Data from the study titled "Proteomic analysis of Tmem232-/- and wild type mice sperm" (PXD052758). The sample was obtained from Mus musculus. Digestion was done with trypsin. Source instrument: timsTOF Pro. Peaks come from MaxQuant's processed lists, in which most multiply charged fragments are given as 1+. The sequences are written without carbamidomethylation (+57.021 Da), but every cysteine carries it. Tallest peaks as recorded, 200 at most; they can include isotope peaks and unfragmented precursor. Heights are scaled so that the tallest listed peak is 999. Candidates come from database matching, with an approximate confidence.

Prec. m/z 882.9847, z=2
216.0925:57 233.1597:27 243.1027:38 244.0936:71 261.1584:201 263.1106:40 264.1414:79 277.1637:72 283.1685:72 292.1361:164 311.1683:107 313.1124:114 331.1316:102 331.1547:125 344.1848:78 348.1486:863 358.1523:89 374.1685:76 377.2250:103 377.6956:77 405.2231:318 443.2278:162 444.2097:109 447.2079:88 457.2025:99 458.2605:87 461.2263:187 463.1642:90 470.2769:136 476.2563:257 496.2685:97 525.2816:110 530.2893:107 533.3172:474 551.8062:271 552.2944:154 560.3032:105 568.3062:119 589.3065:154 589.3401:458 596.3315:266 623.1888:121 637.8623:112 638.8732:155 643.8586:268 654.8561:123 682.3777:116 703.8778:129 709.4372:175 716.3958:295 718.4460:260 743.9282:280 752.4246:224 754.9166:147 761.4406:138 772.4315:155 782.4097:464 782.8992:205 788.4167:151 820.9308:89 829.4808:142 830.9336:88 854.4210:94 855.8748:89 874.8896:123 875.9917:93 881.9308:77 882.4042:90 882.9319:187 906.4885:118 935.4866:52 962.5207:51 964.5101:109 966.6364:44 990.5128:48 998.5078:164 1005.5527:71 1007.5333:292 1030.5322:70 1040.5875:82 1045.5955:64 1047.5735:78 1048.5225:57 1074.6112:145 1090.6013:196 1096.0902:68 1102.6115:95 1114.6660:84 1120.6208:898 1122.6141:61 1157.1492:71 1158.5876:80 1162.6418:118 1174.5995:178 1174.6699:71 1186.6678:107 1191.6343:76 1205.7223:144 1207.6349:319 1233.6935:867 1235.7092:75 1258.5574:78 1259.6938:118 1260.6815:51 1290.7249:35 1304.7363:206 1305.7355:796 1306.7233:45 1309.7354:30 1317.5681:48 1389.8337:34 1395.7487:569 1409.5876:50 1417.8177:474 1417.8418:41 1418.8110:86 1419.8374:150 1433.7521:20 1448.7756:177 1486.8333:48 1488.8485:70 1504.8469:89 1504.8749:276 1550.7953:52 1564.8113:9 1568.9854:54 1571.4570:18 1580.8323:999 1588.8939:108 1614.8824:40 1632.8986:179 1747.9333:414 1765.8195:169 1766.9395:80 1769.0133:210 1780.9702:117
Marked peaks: 1580.8323 (y14+) | 348.1486 (y3+) | 533.3172 (int(PGHLK)) | 1417.8177 (b13+) | 782.4097 (y14-NH3++) | 589.3401 (b6+) | 405.2231 (int(LPGH)) | 743.9282 (b14-H2O++) | 643.8586 (b12-H2O++) | 596.3315 (b11++) | 476.2563 (b5+) | 1304.7363 (b12+) | 1090.6013 (b10+) | 461.2263 (y4+) | 1632.8986 (b15+) | 1174.5995 (b11-NH3+) | 292.1361 (int(PGH)) | 443.2278 (y4-H2O+) | 444.2097 (y4-NH3+) | 1504.8469 (b14+) | 1418.8110 (b13+ M+1) | 1158.5876 (y10-H2O+) | 1191.6343 (b11+) | 374.1685 (int(PFE)) | 244.0936 (y2-NH3+) | 1030.5322 (y9-H2O+) | 1048.5225 (y9+) | 1486.8333 (b14-H2O+) | 1614.8824 (b15-H2O+)
Peptide call: ALPGHLKPFETLLSQN
Chance of being right: 99%
Alternative assignments: none
PTMs: none
Theoretical neutral mass: 1763.9570 Da
Precursor mass error: -1.2 ppm
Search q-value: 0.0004
Cleavage: one end was not made by the enzyme